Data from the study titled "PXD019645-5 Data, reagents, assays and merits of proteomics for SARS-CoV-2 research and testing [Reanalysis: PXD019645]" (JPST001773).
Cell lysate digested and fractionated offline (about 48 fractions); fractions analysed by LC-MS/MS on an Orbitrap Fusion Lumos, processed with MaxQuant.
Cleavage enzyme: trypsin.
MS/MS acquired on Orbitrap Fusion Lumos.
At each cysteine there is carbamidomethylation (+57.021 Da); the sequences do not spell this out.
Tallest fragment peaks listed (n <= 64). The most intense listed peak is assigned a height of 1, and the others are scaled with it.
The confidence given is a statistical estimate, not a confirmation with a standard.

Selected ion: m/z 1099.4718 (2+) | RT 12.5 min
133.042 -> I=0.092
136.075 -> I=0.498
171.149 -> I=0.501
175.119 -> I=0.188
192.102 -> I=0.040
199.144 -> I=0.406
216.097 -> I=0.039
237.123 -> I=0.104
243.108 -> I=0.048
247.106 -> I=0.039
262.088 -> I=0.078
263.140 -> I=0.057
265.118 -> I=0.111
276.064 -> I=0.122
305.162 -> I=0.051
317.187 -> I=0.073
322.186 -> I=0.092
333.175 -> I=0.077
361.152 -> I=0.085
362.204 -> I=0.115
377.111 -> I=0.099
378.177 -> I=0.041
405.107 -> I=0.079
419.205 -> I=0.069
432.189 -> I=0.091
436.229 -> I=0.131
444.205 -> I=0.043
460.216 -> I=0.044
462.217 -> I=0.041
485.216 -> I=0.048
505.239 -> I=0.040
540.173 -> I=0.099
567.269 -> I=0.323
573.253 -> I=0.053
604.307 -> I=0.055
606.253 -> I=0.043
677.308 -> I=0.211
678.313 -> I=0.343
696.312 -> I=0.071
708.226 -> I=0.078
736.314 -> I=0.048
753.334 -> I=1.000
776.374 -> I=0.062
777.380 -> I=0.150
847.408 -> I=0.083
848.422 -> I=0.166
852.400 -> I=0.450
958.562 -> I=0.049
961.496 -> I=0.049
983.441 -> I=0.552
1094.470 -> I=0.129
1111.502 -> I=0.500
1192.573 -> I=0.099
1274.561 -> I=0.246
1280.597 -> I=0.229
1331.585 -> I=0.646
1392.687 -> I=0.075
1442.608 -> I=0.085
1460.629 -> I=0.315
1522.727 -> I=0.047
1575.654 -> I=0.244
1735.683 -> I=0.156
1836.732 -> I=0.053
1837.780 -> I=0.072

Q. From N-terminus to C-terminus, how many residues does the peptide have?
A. A total of 18 residues.

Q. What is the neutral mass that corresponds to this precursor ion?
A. 2196.929 Da, where the mass equals 2 times (m/z − 1.00728).

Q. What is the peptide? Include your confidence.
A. VVYTCDEGYQMVGEMNFR
ID confidence: 99%

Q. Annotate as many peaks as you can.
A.
mz,ion
133.042,C(cam) immonium
136.075,Y immonium
171.149,a2
175.119,y1
199.144,b2
237.123,internal YT-CO
247.106,internal YT-H2O
263.140,internal VY
265.118,internal YT
276.064,internal CD
305.162,y2-NH3
322.186,y2
362.204,b3
377.111,internal TCD
405.107,internal CDE
419.205,y3-NH3
436.229,y3
540.173,internal YTCD
567.269,y4
696.312,y5
753.334,y6
852.400,y7
983.441,y8
1094.470,y9-NH3
1111.502,y9
1274.561,y10
1331.585,y11
1442.608,y12-H2O
1460.629,y12
1575.654,y13
1735.683,y14
1836.732,y15

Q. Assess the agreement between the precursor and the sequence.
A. The calculated value is m/z 1099.4712, and the resulting error is +0.5 ppm.